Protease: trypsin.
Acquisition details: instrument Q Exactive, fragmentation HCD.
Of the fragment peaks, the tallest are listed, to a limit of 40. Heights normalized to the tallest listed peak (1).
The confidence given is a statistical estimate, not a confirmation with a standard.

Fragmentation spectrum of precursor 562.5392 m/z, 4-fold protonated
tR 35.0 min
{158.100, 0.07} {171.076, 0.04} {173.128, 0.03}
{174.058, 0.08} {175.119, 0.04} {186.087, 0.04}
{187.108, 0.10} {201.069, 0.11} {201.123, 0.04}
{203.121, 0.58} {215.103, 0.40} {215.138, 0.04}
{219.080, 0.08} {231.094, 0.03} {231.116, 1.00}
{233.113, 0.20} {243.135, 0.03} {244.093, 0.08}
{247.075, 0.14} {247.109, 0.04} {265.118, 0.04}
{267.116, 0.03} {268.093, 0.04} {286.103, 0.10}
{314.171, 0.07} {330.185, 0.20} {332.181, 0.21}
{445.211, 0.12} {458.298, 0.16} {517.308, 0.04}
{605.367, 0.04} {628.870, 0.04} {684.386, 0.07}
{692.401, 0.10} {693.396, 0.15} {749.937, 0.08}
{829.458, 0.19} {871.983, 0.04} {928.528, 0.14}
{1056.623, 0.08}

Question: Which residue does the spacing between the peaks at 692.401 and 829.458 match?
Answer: The gap equals 137.057 and corresponds to histidine (H), which has a residue mass of 137.059.

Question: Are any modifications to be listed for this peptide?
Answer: No, none to report.

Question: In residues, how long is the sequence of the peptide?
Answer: 20 amino acid residues.

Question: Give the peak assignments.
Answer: 458.298 y_4 | 605.367 y_5 +F | 692.401 y_6 +S | 829.458 y_7 +H | 928.528 y_8 +V | 1056.623 y_9 +K | 628.870 y_11²⁺ +TV | 693.396 y_12²⁺ +E | 749.937 y_13²⁺ +I | 247.075 b_2 +MD | 684.386 y_12-H2O²⁺ | 219.080 a_2

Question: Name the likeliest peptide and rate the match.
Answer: MDSTANEIETVKVHSFPTLK - 0.99

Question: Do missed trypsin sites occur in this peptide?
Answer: Uncut after K12; total 1.

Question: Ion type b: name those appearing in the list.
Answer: b2.

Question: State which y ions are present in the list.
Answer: y4, y5, y6, y7, y8, y9, y11, y12 and y13.

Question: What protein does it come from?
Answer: Protein disulfide-isomerase (p4hb, A0A1S3PX04), residues 423 to 442 (other genes whose proteins hold it: 1).